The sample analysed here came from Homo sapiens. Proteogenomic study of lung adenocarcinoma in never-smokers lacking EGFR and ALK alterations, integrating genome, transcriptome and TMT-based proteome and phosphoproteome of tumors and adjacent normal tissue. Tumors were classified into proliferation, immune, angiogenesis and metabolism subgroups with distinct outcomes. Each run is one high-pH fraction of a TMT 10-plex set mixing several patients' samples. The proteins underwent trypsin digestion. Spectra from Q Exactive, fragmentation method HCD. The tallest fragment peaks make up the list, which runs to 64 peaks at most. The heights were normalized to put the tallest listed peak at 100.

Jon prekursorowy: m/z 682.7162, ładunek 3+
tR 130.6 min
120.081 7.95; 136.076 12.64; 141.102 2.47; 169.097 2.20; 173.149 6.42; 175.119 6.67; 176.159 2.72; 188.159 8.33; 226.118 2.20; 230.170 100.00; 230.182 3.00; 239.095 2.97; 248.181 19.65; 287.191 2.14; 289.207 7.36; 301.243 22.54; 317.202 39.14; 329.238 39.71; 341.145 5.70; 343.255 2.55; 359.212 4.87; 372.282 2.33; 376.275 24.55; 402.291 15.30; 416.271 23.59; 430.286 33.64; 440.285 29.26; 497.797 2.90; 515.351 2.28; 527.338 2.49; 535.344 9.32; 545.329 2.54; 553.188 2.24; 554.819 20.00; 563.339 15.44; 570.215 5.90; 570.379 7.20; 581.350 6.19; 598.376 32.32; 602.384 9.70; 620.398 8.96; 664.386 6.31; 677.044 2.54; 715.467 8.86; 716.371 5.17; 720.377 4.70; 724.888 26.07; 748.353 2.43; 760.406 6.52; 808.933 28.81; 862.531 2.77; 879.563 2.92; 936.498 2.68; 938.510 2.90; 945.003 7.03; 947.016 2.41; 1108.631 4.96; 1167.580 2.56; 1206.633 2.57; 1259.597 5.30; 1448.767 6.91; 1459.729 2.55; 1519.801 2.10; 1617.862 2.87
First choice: [+229.1629]-SLPAPQDNDFLSRK[+229.1629]
Estimated probability: 0.99
PTMs: a TMT 6/10/11-plex tag on the N-terminus and a TMT 6/10/11-plex tag on K14
Chemical formula: C85[13C]8H150N22[15N]2O27
Calculated monoisotopic mass: 2045.1311 Da
Precursor mass error: -2.1 ppm
Bonds covered: 8 of 13
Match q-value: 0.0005
Protein: Receptor-interacting serine/threonine-protein kinase 2 (RIPK2, O43353)
Measured neutral mass: 2045.127 Da
Residues whose order the peaks leave open: P5-D7, F10-R13
Fragment assignments: F immonium = 120.081, internal-PA-CO = 141.102, internal-PA = 169.097, internal-PQ = 226.118, cleaved tag = 230.170, a1 = 289.207, b1 = 317.202, internal-PQD = 341.145, y1 = 376.275, a2 = 402.291, b2 = 430.286, y5++ = 440.285, y6++ = 497.797, y2-NH3 = 515.351, b3 = 527.338, y7++ = 554.819, internal-PQDND = 570.215, a4 = 570.379, b4 = 598.376, y3-NH3 = 602.384, parent-NH3+++ = 677.044, y4-NH3 = 715.467, y10-NH3++ = 716.371, y10++ = 724.888, y11++ = 760.406, y12++ = 808.933, y5-NH3 = 862.531, y5 = 879.563, b7 = 938.510, y7 = 1108.631, b9 = 1167.580, y8-NH3 = 1206.633, y10 = 1448.767, y11 = 1519.801